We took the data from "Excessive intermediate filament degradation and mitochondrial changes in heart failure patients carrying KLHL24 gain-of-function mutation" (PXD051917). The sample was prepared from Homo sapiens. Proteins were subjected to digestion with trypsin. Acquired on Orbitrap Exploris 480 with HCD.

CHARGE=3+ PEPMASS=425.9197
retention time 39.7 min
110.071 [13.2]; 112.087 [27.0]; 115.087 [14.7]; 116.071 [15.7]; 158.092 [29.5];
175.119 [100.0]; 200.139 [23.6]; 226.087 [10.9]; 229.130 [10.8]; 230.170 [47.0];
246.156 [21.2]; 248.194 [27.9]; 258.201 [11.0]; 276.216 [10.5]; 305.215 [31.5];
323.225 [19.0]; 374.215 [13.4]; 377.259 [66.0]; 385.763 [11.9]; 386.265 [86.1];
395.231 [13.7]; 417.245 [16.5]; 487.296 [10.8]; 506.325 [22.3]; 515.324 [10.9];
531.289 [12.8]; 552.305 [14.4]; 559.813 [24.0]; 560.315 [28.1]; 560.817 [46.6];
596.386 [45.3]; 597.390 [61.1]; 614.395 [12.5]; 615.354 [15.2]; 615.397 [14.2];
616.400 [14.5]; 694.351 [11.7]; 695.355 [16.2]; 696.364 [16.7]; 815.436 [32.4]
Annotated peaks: R-NH3 immonium (112.087); y1-NH3 (158.092); y1 (175.119); y2-NH3 (229.130); y2 (246.156); whole tag (305.215); y3 (374.215); b4(2+) (395.231); y4 (487.296); b2-NH3 (515.324); y5 (615.354); y7 (815.436)
Proposed peptides:
1. (tmtpro)-RAEQIQAR: very strong
Modifications: a TMTpro tag on the N-terminus
Explained intensity: 31%
Cleavages seen: 6 of 7
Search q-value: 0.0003
Measured neutral mass: 1274.737 Da